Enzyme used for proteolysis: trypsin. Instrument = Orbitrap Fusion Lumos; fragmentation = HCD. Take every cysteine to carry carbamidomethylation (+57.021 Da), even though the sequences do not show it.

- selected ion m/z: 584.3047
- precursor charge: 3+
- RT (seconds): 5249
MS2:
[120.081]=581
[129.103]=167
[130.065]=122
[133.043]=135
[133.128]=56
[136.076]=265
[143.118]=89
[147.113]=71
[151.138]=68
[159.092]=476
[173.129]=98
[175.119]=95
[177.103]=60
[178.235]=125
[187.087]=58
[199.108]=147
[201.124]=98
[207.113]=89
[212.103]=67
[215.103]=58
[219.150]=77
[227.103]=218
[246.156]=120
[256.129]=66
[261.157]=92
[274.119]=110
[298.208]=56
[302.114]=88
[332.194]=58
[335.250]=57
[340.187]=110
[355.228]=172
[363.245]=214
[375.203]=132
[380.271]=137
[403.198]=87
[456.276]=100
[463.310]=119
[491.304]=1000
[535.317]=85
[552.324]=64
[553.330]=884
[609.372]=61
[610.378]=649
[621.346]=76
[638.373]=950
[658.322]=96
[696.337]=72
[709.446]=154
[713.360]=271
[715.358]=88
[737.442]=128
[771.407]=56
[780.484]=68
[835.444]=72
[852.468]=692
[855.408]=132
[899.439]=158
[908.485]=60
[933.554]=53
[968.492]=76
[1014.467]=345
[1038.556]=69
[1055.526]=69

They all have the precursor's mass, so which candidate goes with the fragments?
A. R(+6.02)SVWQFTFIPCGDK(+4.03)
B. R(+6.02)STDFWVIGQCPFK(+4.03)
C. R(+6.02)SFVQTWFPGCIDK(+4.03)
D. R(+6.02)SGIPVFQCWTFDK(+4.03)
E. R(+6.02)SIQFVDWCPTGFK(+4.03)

E
Series b and y, matched ions: 3 for A, 2 for B, 1 for C, 1 for D and 15 for E.

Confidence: 0.99
Assigned peaks: y1 = 151.14 | y2 = 298.21 | y3 = 355.23 | y4 = 456.28 | y5 = 553.33 | y6 = 713.36 | y7 = 899.44 | y8 = 1014.47 | b3 = 363.25 | b4 = 491.30 | b4++ = 246.16 | b5 = 638.37 | b6 = 737.44 | b7 = 852.47 | b8 = 1038.56 | y1-H2O = 133.13 | y5-H2O = 535.32 | y6-NH3 = 696.34 | b5-NH3 = 621.35 | b7-NH3 = 835.44 | a3 = 335.25 | a4 = 463.31 | a5 = 610.38 | a6 = 709.45 | int(SI-CO) = 173.13 | int(PT) = 199.11 | int(SI) = 201.12 | int(VD) = 215.10 | int(PTG) = 256.13 | int(DW-CO) = 274.12 | int(DW) = 302.11 | int(QFV) = 375.20 | int(PTGF) = 403.20 | imm. F = 120.08 | imm. C(cam) = 133.04 | imm. W = 159.09